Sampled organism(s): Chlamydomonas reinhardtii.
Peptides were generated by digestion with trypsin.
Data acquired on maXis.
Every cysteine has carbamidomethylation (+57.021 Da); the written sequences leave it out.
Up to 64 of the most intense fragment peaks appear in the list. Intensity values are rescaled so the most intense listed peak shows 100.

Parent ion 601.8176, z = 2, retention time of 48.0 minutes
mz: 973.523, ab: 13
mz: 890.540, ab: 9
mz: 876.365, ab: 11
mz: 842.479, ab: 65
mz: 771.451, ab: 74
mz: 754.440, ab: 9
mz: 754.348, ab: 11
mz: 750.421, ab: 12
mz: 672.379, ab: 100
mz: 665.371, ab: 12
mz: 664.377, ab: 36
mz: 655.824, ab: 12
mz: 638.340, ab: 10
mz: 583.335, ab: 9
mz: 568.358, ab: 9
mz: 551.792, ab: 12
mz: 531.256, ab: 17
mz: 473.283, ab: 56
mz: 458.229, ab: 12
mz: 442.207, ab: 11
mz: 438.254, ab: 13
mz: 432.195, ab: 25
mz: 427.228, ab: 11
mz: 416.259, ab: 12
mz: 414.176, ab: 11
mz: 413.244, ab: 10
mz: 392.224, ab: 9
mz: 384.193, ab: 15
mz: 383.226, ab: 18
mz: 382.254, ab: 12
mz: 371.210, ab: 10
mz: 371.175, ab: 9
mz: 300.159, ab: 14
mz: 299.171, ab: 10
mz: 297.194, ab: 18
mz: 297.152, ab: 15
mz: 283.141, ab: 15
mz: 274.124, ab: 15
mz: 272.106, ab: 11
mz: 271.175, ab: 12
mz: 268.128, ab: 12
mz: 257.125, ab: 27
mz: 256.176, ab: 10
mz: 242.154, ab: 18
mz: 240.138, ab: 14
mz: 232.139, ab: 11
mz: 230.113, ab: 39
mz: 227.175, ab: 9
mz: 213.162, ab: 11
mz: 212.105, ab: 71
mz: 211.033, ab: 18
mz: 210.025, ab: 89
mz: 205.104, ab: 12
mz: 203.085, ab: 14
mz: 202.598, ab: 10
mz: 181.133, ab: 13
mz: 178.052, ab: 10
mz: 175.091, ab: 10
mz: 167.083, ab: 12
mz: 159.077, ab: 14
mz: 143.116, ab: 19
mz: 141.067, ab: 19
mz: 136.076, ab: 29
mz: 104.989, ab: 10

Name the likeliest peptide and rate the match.
ASAMAVAQGAIGR
How sure: 0.99
Other candidates: -

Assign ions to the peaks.
232.139 (y2 +GR) | 416.259 (y4 +AI) | 473.283 (y5 +G) | 672.379 (y7 +AQ) | 771.451 (y8 +V) | 842.479 (y9 +A) | 973.523 (y10 +M) | 159.077 (b2 +AS) | 230.113 (b3 +A) | 432.195 (b5 +MA) | 531.256 (b6 +V) | 141.067 (b2-H2O) | 212.105 (b3-H2O) | 414.176 (b5-H2O) | 175.091 (internal-AM-CO) | 203.085 (internal-AM) | 257.125 (internal-AQG) | 274.124 (internal-AMA) | 299.171 (internal-VAQ)

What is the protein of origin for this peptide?
Uncharacterized protein (CHLRE_06g259100v5, A0A2K3DMK6), residues 1174 to 1186.

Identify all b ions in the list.
b2, b3, b5 and b6.